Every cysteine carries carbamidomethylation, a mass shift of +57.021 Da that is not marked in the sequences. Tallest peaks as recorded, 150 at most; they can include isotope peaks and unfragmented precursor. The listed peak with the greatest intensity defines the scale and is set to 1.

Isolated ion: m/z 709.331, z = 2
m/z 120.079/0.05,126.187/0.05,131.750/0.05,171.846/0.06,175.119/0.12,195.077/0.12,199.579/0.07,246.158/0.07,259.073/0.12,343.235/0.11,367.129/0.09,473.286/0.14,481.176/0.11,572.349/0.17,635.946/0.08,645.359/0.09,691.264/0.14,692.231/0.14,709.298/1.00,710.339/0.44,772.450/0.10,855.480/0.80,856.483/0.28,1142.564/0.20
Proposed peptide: QM(+15.99)GDDPWVNLAR 99%
Theoretical neutral mass: 1416.6456 Da | Explained intensity: 41% | Cleavages seen: 6 of 11 | Precursor neutral mass: 1416.647 Da | Residues whose order the peaks leave open: Q1-M2, G3-D5, P6-W7, N9-L10
Labelled peaks: 175.119 y1; 246.158 y2; 259.073 b2-17; 473.286 y4; 572.349 y5; 855.480 y7; 856.483 y7 iso1; 1142.564 y10

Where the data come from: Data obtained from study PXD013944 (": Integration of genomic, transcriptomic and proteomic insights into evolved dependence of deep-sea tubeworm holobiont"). Conditions of this sample: organism: Paraescarpia echinospica with endosymbiont; material: trophosome; setting: deep-sea cold seep. Peptides were produced with trypsin as the protease. Measurements were performed with LTQ Orbitrap as the instrument.